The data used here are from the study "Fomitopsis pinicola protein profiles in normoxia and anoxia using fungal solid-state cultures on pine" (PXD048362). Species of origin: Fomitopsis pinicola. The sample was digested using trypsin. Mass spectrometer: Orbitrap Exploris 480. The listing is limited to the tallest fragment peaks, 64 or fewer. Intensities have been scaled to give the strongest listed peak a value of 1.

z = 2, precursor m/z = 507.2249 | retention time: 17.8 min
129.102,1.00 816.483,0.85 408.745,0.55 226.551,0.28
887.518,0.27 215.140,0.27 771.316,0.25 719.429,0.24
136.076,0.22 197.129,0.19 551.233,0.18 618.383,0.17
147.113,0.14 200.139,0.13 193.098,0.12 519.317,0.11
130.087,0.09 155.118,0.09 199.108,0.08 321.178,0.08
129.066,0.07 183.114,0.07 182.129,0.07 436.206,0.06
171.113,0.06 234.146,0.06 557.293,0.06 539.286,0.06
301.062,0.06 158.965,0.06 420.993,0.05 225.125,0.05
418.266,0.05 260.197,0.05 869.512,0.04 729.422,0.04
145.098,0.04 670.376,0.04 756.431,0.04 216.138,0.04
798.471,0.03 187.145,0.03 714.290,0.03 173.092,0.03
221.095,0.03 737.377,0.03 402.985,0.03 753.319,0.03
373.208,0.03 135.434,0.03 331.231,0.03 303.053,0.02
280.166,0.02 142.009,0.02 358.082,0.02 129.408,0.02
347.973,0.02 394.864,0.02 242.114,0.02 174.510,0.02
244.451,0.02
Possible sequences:
* EIGYDDSSK: 99%
Mods: none
Theoretical neutral mass: 1012.4349 Da
Precursor error: +0.3 ppm
Share of listed intensity explained: 36%
Bonds covered: 7 of 8
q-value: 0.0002
Measured neutral mass: 1012.435 Da
Order not fixed by the main ion series: E1-I2
Peak labels: y1-H2O at 129.102, y1-NH3 at 130.087, imm(Y) at 136.076, y1 at 147.113, a2 at 215.140, y2-H2O at 216.138, b2-H2O at 225.125, y2 at 234.146, y3 at 321.178, y4 at 436.206, y5 at 551.233, y6 at 714.290, y7 at 771.316